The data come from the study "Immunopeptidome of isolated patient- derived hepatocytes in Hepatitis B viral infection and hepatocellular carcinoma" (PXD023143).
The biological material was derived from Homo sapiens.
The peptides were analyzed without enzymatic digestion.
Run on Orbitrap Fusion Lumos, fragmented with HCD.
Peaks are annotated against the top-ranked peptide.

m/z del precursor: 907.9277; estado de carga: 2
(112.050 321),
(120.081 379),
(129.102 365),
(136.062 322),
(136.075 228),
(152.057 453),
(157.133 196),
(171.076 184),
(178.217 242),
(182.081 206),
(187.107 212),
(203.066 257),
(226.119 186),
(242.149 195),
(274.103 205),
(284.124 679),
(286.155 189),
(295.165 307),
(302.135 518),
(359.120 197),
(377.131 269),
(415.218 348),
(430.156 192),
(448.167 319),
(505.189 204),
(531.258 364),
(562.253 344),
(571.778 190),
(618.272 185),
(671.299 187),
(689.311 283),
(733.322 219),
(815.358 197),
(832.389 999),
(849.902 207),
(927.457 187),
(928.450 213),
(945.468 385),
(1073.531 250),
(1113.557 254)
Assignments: y1 at 182.081, y2 at 295.165, b2 at 203.066, b3 at 302.135, b4 at 415.218, b5 at 562.253, b7 at 733.322, b8 at 832.389, b9 at 945.468, b10 at 1073.531, b3-H2O at 284.124, b8-NH3 at 815.358, b9-H2O at 927.457, b9-NH3 at 928.450, internal SV at 187.107, internal LQ at 242.149, internal SDA at 274.103, internal SSSD at 377.131, Imm-Y at 136.075
Match: DSVIM[Oxidation]GNVLQSSSDAIY (prob. 99%)
Mods: oxidation on M5 | Chemical formula: C76H123N19O30S | Calculated monoisotopic mass: 1813.8404 Da | Precursor mass error: +0.2 ppm | Bonds covered: 10 of 16 | Protein: 3-ketoacyl-CoA thiolase, mitochondrial (ACAA2, P42765) | Protein positions: 52-68 | Protein's organism: Homo sapiens | Order not fixed by the main ion series: D1-S2, G6-N7, S11-A15